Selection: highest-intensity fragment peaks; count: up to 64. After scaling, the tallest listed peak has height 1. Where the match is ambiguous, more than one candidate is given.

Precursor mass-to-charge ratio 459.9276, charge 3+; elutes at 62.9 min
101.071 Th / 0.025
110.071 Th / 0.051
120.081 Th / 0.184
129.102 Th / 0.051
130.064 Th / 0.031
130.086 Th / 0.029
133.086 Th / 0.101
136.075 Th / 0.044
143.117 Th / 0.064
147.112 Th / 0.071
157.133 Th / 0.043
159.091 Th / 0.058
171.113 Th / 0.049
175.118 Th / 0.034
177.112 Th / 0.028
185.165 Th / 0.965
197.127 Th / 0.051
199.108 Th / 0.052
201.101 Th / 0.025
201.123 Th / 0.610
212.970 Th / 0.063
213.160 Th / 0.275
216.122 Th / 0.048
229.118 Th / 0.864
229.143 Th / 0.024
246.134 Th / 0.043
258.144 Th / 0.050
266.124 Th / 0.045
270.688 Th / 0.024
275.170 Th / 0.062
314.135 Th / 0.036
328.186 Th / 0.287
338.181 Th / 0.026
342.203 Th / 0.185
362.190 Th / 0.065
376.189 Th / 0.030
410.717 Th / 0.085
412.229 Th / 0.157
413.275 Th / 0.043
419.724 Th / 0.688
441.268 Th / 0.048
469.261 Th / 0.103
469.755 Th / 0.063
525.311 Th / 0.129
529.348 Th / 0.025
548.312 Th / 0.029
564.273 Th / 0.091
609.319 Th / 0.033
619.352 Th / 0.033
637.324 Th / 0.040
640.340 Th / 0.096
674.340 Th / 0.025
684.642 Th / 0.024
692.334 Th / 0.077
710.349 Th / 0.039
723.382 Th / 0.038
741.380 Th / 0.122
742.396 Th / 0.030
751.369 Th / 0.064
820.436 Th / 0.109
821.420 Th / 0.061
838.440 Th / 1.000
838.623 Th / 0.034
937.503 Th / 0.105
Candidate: VLDIVPTDIHQK
Confidence in the match: near certain, 99%
Mods: none; Chemical formula: C62H104N16O19; Matched intensity: 84%; From protein: Fructose-1,6-bisphosphatase 1 (FBP1, Q3SZB7); Species: Bos taurus; Residues whose order the peaks leave open: V1-L2
Matched peaks:
* 101.071 = immonium Q
* 110.071 = immonium H
* 129.102 = y1-H2O
* 130.086 = y1-NH3
* 147.112 = y1
* 171.113 = PT-CO internal
* 185.165 = a2
* 197.127 = VP internal
* 199.108 = PT internal
* 201.123 = LD-CO internal
* 213.160 = b2
* 229.118 = LD internal
* 258.144 = y2-NH3
* 266.124 = HQ internal
* 275.170 = y2
* 314.135 = PTD internal
* 328.186 = b3
* 342.203 = LDI internal
* 362.190 = y6-H2O++
* 410.717 = y7-H2O++
* 412.229 = y3
* 413.275 = a4
* 419.724 = y7++
* 441.268 = b4
* 469.261 = y8++
* 525.311 = y4
* 564.273 = PTDIH internal
* 640.340 = y5
* 692.334 = PTDIHQ internal
* 723.382 = y6-H2O
* 741.380 = y6
* 820.436 = y7-H2O
* 821.420 = y7-NH3
* 838.440 = y7
* 937.503 = y8

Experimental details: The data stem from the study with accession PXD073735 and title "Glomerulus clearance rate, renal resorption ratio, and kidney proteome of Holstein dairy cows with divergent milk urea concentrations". The sample was taken from Bos taurus. The sample: strain: German Holstein; material: kidney cortex and medulla; medium: total mixed ration, 15% crude protein. Proteins were cut into peptides with trypsin. The measurements were made on Q Exactive HF.